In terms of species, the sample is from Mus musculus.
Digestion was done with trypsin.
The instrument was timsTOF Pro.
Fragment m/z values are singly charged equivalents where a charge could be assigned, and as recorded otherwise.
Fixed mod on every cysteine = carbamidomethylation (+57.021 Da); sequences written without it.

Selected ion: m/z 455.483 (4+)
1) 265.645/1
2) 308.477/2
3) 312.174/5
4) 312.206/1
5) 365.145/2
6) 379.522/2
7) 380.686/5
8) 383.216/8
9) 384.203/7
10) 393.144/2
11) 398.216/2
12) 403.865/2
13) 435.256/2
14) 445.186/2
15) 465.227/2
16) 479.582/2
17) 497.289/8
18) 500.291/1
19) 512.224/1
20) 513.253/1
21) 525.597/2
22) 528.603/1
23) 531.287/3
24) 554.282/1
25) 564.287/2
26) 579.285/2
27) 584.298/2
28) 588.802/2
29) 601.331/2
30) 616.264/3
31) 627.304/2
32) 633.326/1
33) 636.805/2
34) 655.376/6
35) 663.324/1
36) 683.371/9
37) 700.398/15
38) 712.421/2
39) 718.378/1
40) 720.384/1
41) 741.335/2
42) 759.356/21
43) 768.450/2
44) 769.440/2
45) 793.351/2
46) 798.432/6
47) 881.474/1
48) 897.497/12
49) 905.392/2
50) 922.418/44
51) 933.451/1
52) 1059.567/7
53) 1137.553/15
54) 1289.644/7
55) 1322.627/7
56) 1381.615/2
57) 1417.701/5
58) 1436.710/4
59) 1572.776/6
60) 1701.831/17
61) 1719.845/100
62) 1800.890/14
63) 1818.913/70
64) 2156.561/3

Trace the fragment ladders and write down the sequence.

The neutral mass calculated from the precursor m/z 455.483 and charge 4+ is 1817.903 Da.

The y-ion series, read from the C-terminus, with a start of 19.018 (water plus a proton):
y2 312.174: +293.156 = a gap, perhaps H + R
y3 383.216: +71.042 = A
y 759.356: +376.140 = a gap of unknown composition
y 922.418: +163.062 = Y
y 1322.627: +400.209 = a gap of unknown composition
y 1572.776: +250.149 = a gap, perhaps H + L/I
y 1719.845: +147.069 = F
Remaining mass between the last y ion and MH+: 99.07 = V

Series: b; read from: N-terminus; start: a proton (1.007):
b 384.203: +383.196 = a gap of unknown composition
b 497.289: +113.086 = L/I
b 683.371: +186.082 = W
b 897.497: +214.126 = a gap, perhaps L/I + T
b 1289.644: +392.147 = a gap of unknown composition
b 1436.710: +147.066 = F
Going from the last b ion to the whole peptide (MH+ minus water): 364.19 = a gap of unknown composition

The complement of y 1572.776 lies 137.06 from b 384.203: H
The complement of y 759.356 lies 229.08 from b 1289.644: a gap, perhaps D + N

These steps get as far as VFHLW<gap 214.126>Y<gap 229.08>FA<gap 293.156>, leaving the gaps open. L = Leu or Ile.

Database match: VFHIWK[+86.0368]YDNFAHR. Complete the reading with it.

The gap of 214.126 is K[+86.0368], calculated 214.132.
The gap of 229.08 is DN, calculated 229.070.
The gap of 293.156 is HR, calculated 293.160.
Peptide mass: 1817.900 Da (calculated).

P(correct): 90%
Peaks accounted for: 312.174 [y2] | 383.216 [y3] | 265.645 [y4++] | 759.356 [y6] | 922.418 [y7] | 379.522 [y8+++] | 1322.627 [y9] | 1572.776 [y11] | 1719.845 [y12] | 384.203 [b3] | 497.289 [b4] | 683.371 [b5] | 897.497 [b6] | 1289.644 [b9] | 1436.710 [b10] | 513.253 [y4-NH3] | 627.304 [y5-NH3] | 741.335 [y6-H2O] | 905.392 [y7-NH3] | 1417.701 [y10-H2O] | 1701.831 [y12-H2O] | 579.285 [b8-H2O++] | 636.805 [b9-NH3++] | 655.376 [a5] | 1818.913 [parent] | 393.144 [YDN internal] | 564.287 [WK[+86.0368]Y internal] | 584.298 [FHIW internal]